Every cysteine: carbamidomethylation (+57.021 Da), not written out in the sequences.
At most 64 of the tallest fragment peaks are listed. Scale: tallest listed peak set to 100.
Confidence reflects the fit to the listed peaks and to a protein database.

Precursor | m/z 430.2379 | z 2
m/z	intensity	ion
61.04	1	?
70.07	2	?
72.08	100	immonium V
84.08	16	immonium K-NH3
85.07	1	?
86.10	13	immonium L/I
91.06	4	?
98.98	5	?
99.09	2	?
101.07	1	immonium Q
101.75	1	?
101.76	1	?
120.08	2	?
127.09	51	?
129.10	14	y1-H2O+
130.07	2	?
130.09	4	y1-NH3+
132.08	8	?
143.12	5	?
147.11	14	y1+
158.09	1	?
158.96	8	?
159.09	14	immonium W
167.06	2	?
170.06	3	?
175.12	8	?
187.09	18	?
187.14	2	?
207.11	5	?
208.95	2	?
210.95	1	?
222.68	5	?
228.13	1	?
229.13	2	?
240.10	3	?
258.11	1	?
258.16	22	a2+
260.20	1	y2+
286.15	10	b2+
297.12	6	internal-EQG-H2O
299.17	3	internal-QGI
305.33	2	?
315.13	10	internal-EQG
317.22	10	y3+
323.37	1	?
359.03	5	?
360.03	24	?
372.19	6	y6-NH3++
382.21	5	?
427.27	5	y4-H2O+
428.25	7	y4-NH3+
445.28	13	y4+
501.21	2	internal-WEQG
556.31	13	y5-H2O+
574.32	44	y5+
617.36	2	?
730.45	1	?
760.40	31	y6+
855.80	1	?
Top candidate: VWEQGIK
Confidence: confident
Modified residues: none; Explained intensity: 65%; Bonds covered: 6 of 6; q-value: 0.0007; Protein match: 60S ribosomal protein L31 (BJF96_g4318, A0A2J8D9L9); Protein positions: 71-77; Organism: Verticillium dahliae; Order not shown by the fragments: none

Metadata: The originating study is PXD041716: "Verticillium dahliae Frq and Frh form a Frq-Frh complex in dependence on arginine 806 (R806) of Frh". Species of origin: Verticillium dahliae JR2. The sample: strain: JR2; material: mycelium; medium: simulated xylem medium; time: 2 days; extract: GFP pull-down eluate. Peptides were generated by digestion with trypsin. The peptides were measured on Q Exactive HF. These are deconvoluted peaks, so an ion of higher charge, the precursor included, can appear at its 1+ m/z.